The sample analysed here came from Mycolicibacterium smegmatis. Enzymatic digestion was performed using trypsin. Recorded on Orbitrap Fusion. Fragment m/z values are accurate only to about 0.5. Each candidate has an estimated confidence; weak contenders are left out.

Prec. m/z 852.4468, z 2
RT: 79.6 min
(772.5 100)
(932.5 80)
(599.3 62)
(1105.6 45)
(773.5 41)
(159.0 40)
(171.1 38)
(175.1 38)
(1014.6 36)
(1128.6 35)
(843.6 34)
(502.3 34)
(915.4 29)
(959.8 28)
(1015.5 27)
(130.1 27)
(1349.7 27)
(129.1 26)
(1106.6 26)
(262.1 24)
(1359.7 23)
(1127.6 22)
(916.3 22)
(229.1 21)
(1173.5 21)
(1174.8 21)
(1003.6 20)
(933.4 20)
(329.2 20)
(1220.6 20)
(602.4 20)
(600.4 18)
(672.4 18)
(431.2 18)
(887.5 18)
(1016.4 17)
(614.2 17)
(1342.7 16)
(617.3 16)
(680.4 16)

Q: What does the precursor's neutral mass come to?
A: Subtract 1.00728 from the m/z and multiply the result by 2: 1702.879 Da.

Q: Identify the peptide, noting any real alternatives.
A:
* VVREDFADAVAWVAR (0.99)

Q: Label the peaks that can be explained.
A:
| m/z | ion |
|---|---|
| 175.1 | y1 |
| 602.4 | y5 |
| 772.5 | y7 |
| 887.5 | y8 |
| 1105.6 | y10 |
| 1220.6 | y11 |
| 1349.7 | y12 |
| 599.3 | b5 |
| 932.5 | b8 |
| 1003.6 | b9 |
| 502.3 | b9 2+ |
| 1173.5 | b11 |
| 1359.7 | b12 |
| 680.4 | b12 2+ |
| 229.1 | y2-NH3 |
| 915.4 | b8-NH3 |
| 1342.7 | b12-NH3 |
| 171.1 | a2 |
| 843.6 | p-H2O 2+ |
| 159.0 | imm(W) |
| 600.4 | b5 13C |
| 773.5 | y7 13C |
| 916.3 | b8-NH3 13C |
| 933.4 | b8 13C |
| 1106.6 | y10 13C |

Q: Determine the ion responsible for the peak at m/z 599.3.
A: m/z 599.3 represents b5, namely the first 5 residues (VVRED), charge 1+.

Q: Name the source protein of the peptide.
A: Beta sliding clamp (dnaN, A0QND6), residues 15 to 29.

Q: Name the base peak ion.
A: m/z 772.5, ion y7, the last 7 residues (AVAWVAR), charge 1+.

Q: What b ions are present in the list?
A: b5, b8, b9, b11 and b12.